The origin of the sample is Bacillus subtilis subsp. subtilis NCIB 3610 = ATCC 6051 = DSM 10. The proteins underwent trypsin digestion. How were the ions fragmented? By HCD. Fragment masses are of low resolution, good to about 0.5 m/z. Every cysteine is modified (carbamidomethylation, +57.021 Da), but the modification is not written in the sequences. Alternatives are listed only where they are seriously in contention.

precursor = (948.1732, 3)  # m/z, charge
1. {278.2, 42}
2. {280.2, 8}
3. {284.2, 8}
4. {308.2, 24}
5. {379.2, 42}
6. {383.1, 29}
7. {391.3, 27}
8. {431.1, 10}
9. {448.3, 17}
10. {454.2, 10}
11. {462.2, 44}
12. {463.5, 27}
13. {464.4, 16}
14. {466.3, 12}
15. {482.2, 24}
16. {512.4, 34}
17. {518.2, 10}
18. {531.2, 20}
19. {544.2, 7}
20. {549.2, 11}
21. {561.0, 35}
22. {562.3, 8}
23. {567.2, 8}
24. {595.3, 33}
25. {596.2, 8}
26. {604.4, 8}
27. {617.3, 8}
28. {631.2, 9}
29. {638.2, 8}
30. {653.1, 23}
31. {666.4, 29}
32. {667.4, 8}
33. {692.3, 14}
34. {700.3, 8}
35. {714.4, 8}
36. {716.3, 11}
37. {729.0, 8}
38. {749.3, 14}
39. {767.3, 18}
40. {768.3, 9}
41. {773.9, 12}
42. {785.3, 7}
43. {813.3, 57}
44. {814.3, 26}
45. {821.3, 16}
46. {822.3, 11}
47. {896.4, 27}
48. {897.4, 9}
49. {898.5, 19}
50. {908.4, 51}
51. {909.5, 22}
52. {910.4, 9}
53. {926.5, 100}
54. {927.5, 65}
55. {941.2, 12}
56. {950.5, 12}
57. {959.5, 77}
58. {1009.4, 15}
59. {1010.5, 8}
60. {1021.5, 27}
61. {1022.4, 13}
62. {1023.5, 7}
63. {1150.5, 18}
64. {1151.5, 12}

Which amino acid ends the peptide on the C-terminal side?
That is lysine (K).

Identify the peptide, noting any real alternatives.
PLGDVIAFLPPLASTAEELSEMVAIMK, 99%

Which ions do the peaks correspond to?
278.2 [y2], 383.1 [b4], 391.3 [y3], 454.2 [a5], 462.2 [y4], 482.2 [b5], 512.4 [b10++], 544.2 [y5-NH3], 561.0 [b11++], 595.3 [b6], 596.2 [b6 M+1], 617.3 [b12++], 653.1 [b13++], 666.4 [b7], 667.4 [b7 M+1], 692.3 [y6], 813.3 [b8], 814.3 [b8 M+1], 821.3 [y7], 898.5 [a9], 908.4 [y8], 909.5 [y8 M+1], 926.5 [b9], 927.5 [b9 M+1], 959.5 [y18++ or b19-H2O++], 1021.5 [y9], 1022.4 [y9 M+1], 1023.5 [b10], 1150.5 [y10], 1151.5 [y10 M+1]

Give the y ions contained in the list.
y2, y3, y4, y6, y7, y8, y9 and y10.